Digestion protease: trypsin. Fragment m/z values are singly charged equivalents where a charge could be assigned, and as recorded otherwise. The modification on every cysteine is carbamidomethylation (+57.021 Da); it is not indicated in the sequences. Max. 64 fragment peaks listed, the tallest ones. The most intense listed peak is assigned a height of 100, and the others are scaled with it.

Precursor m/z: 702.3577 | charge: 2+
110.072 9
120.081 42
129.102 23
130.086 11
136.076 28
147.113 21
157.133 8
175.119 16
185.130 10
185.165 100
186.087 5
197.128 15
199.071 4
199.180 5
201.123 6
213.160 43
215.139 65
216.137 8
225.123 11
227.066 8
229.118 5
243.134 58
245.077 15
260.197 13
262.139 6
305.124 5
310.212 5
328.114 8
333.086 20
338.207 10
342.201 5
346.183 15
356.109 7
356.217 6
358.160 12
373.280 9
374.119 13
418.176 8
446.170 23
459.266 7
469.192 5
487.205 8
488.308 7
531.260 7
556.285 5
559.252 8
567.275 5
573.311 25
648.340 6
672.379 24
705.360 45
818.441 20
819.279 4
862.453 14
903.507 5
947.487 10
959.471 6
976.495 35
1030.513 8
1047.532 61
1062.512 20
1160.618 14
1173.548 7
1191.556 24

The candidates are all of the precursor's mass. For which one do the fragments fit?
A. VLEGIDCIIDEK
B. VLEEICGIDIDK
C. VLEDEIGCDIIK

Candidate C. Matched b and y ions per candidate: 5 for A, 6 for B and 12 for C.

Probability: 99%
Fragment matches:
| m/z | ion |
|---|---|
| 147.113 | y1 +K |
| 260.197 | y2 +I |
| 373.280 | y3 +I |
| 488.308 | y4 +D |
| 648.340 | y5 +C |
| 705.360 | y6 +G |
| 818.441 | y7 +I |
| 947.487 | y8 +E |
| 1062.512 | y9 +D |
| 1191.556 | y10 +E |
| 213.160 | b2 +VL |
| 342.201 | b3 +E |
| 129.102 | y1-H2O |
| 130.086 | y1-NH3 |
| 1173.548 | y10-H2O |
| 185.165 | a2 |
| 333.086 | GCD internal |
| 356.109 | EDE-H2O internal |
| 358.160 | LED internal |
| 374.119 | EDE internal |
| 446.170 | IGCD internal |
| 487.205 | LEDE internal |